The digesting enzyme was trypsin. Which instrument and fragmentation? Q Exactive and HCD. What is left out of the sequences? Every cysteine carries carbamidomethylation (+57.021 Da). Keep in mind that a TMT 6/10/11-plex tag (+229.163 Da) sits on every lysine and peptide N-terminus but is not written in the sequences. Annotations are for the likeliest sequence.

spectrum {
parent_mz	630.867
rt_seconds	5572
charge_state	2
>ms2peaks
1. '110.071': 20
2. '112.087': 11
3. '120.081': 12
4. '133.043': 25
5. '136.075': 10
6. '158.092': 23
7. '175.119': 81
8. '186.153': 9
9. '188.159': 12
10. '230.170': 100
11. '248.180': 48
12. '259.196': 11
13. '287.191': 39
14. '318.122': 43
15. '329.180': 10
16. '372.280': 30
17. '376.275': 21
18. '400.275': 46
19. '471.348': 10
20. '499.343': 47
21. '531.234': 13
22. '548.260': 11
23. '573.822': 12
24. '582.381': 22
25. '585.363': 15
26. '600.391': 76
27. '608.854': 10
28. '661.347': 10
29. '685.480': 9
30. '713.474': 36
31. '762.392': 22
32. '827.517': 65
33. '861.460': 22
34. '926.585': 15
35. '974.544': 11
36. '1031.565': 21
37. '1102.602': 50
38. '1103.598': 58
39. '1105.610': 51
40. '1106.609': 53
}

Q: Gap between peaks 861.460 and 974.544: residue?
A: Between the peaks lies a gap of 113.084, matching leucine or isoleucine (L/I), for which the residue mass is 113.084.

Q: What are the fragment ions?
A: y1 = 175.119, y5 = 661.347, y7 = 861.460, y8 = 974.544, b1 = 287.191, b2 = 400.275, b4 = 600.391, b7 = 926.585, y1-NH3 = 158.092, y2-NH3 = 318.122, b4-H2O = 582.381, a1 = 259.196, a2 = 372.280, imm. R-NH3 = 112.087, imm. C(cam) = 133.043, intact tag = 230.170

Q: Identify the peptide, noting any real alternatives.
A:
#1 GLLSNVLCR, fairly high, 95%